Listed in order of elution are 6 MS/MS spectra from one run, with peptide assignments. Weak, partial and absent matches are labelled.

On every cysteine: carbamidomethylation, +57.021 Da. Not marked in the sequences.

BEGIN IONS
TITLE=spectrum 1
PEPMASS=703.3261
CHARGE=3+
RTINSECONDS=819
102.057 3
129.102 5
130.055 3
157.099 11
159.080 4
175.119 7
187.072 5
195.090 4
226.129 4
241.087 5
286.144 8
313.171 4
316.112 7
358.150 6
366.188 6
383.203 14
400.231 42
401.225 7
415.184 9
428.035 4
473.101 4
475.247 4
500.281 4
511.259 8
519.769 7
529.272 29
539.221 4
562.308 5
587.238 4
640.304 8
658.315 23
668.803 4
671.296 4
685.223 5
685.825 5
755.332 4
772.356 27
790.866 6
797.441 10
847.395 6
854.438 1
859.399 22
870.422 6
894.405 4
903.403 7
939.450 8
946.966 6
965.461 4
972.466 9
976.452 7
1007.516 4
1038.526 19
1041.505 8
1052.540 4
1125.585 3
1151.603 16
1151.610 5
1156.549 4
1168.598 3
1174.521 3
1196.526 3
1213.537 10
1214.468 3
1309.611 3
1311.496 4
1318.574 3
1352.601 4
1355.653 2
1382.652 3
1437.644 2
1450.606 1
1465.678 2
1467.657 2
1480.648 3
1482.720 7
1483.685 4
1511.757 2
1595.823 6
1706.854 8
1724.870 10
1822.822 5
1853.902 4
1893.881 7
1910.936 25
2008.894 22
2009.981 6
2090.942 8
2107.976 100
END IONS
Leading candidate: VGEEILRGDS[+79.9663]ISNEEPQR
Confidence in the match: confident
Mods: phosphorylation on S10; Molecular formula: C83H139N26O36P; Calculated mass: 2106.9583 Da; Intensity explained: 72%; Bond coverage: 14 of 17; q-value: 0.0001; Precursor neutral mass: 2106.956 Da
Annotation: 129.102 = a2; 157.099 = b2; 175.119 = y1; 187.072 = int. GE; 286.144 = b3; 316.112 = int. GEE; 383.203 = y3-NH3; 400.231 = y3; 415.184 = b4; 511.259 = y4-H2O; 519.769 = b10-H3PO4(2+); 529.272 = y4; 640.304 = y5-H2O; 658.315 = y5; 668.803 = b12(2+); 755.332 = y6-NH3; 772.356 = y6; 790.866 = y13(2+); 797.441 = b7; 847.395 = y14(2+); 859.399 = y7; 894.405 = b16-H2O(2+); 903.403 = b16(2+); 972.466 = y8; 976.452 = y16(2+); 1038.526 = b10-H3PO4; 1041.505 = y9-H3PO4; 1151.603 = b11-H3PO4; 1213.537 = y11-H3PO4; 1311.496 = y11; 1450.606 = y12-NH3; 1482.720 = y13-H3PO4; 1595.823 = y14-H3PO4; 1724.870 = y15-H3PO4; 1822.822 = y15; 1853.902 = y16-H3PO4; 1910.936 = y17-H3PO4; 2008.894 = y17; 2107.976 = prec

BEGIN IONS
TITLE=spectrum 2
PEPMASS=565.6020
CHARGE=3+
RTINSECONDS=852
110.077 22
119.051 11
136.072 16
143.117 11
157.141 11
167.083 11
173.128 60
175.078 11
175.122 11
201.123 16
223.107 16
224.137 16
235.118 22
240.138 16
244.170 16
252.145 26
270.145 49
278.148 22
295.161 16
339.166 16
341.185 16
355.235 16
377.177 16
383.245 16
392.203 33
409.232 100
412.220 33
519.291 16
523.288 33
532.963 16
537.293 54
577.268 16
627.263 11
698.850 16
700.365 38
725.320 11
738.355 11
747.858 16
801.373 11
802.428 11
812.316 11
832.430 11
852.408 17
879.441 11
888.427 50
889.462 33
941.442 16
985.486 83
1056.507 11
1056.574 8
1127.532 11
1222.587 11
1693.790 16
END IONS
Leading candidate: SIS[+79.9663]LSAAPSTYQPHR
Confidence in the match: likely
Other possibilities: SISLS[+79.9663]AAPSTYQPHR, unlikely
Too few site-determining ions to place the modification firmly.
Precursor neutral mass: 1693.784 Da
Annotation for the leading candidate: 173.128 = a2; 175.122 = y1; 201.123 = b2; 235.118 = int. PH; 270.145 = b3-H3PO4; 392.203 = y3-NH3; 409.232 = y3; 537.293 = y4; 698.850 = y13-H3PO4(2+); 700.365 = y5; 888.427 = y7; 985.486 = y8; 1056.507 = y9

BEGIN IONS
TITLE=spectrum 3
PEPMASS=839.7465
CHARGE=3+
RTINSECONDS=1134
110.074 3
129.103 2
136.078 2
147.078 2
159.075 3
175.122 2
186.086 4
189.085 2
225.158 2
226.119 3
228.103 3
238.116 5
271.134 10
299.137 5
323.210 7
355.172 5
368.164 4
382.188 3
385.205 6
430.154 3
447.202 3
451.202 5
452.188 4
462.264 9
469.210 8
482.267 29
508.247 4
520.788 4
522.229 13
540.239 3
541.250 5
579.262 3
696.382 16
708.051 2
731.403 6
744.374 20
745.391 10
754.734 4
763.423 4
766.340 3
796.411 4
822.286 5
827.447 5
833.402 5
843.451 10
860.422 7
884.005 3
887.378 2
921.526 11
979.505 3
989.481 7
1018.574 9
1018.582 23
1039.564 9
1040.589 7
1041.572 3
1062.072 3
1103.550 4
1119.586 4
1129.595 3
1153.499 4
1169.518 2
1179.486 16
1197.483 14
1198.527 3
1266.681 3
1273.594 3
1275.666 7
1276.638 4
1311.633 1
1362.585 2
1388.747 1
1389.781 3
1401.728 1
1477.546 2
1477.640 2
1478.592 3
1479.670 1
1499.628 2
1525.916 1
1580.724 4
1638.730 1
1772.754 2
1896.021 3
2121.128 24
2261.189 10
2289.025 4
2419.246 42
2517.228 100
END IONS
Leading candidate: SAS[+79.9663]APQELQHLEQPPKPQQPAR
Confidence in the match: likely
Other possibilities: S[+79.9663]ASAPQELQHLEQPPKPQQPAR, unlikely
Too few site-determining ions to place the modification firmly.
Precursor neutral mass: 2516.218 Da
Annotation for the leading candidate: 110.074 = H immonium; 159.075 = b2; 175.122 = y1; 299.137 = b4-H3PO4; 696.382 = y6; 763.423 = y13(2+); 827.447 = y14(2+); 921.526 = y8; 1018.582 = y9; 1129.595 = y10-NH3; 1273.594 = b12-H3PO4; 1275.666 = y11; 1388.747 = y12; 1499.628 = b13; 1896.021 = y16; 2121.128 = y18; 2261.189 = y20-H3PO4; 2517.228 = prec

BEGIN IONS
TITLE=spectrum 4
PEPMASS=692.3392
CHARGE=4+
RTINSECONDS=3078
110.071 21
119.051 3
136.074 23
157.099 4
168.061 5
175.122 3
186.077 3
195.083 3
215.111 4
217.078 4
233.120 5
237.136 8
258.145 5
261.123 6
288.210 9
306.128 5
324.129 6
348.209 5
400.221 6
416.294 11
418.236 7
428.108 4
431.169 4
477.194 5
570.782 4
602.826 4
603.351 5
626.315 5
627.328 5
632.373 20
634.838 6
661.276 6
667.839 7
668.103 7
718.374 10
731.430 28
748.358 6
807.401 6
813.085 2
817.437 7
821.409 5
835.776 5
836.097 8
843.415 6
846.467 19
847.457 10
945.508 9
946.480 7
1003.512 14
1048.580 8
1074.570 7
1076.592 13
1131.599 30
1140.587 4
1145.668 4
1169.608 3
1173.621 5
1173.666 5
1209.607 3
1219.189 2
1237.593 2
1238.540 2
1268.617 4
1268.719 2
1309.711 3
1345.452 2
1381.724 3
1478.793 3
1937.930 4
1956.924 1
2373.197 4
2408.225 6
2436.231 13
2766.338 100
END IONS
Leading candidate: YPSM[+15.9949]PRYPLS[+79.9663]PLHGEVDVSEIRK
Confidence in the match: likely
Other possibilities: YPS[+79.9663]M[+15.9949]PRYPLSPLHGEVDVSEIRK, unlikely; YPSM[+15.9949]PRY[+79.9663]PLSPLHGEVDVSEIRK, unlikely
Too few site-determining ions to place the modification firmly.
Precursor neutral mass: 2765.328 Da
Annotation for the leading candidate: 110.071 = H immonium; 136.074 = Y immonium; 261.123 = b2; 324.129 = int. HGE; 416.294 = y3; 626.315 = y11-NH3(2+); 632.373 = y5; 634.838 = y11(2+); 667.839 = prec-H3PO4(4+); 731.430 = y6; 748.358 = b6; 846.467 = y7; 1074.570 = y9; 1131.599 = y10; 1381.724 = y12; 1478.793 = y13; 1937.930 = b17-H3PO4; 2408.225 = y21-H3PO4; 2766.338 = prec

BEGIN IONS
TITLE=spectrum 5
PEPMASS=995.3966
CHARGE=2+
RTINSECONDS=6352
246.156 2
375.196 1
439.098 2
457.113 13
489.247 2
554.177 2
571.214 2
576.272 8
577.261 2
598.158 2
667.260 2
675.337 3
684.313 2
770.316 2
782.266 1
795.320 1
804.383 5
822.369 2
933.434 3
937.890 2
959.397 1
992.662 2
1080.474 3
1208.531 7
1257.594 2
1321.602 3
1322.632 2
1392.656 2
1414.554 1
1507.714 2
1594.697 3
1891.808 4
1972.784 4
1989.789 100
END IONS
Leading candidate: NNS[+79.9663]SDALQM[+15.9949]EEVSNEAR
Confidence in the match: probable
Other possibilities: NNSS[+79.9663]DALQM[+15.9949]EEVSNEAR, unlikely
Too few site-determining ions to place the modification firmly.
Mods: phosphorylation on S3 and oxidation on M9; Molecular formula: C73H121N24O37PS; Calculated mass: 1988.7783 Da; Intensity explained: 76%; Bond coverage: 12 of 16; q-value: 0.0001; Precursor neutral mass: 1988.779 Da
Annotation for the leading candidate: 246.156 = y2; 375.196 = y3; 489.247 = y4; 571.214 = b6-H3PO4; 576.272 = y5; 598.158 = b5; 675.337 = y6; 782.266 = b7; 804.383 = y7; 933.434 = y8; 959.397 = b9-H3PO4; 1080.474 = y9; 1208.531 = y10; 1321.602 = y11; 1392.656 = y12; 1594.697 = y14; 1989.789 = prec

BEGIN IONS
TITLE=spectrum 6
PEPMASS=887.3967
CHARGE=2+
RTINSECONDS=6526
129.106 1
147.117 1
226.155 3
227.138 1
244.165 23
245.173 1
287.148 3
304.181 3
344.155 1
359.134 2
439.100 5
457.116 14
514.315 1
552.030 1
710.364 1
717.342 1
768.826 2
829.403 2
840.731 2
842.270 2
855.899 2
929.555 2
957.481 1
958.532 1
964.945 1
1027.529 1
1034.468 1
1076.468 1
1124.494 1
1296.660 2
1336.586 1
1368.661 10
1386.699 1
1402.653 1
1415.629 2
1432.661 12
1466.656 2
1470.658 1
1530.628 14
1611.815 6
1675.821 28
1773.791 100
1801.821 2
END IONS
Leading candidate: FRPLES[+79.9663]QVSM[+15.9949]GSDPK
Confidence in the match: unlikely
Other possibilities: FRPLESQVSM[+15.9949]GS[+79.9663]DPK, unlikely; FRPLESQVS[+79.9663]M[+15.9949]GSDPK, unlikely
Too few site-determining ions to place the modification firmly.
Precursor neutral mass: 1772.779 Da
Annotation for the leading candidate: 226.155 = y2-H2O; 227.138 = y2-NH3; 244.165 = y2; 287.148 = b2-NH3; 304.181 = b2; 514.315 = b4; 1124.494 = b9; 1415.629 = b12; 1432.661 = b13-H3PO4; 1530.628 = b13; 1773.791 = prec

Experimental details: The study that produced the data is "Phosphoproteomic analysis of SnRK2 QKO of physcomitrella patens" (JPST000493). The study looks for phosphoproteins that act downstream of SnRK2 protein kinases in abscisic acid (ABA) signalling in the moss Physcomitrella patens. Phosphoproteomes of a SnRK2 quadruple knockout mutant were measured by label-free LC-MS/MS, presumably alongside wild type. Sample details: organism: Physcomitrella patens. Protein digestion was performed with trypsin. The instrument used was TripleTOF 5600.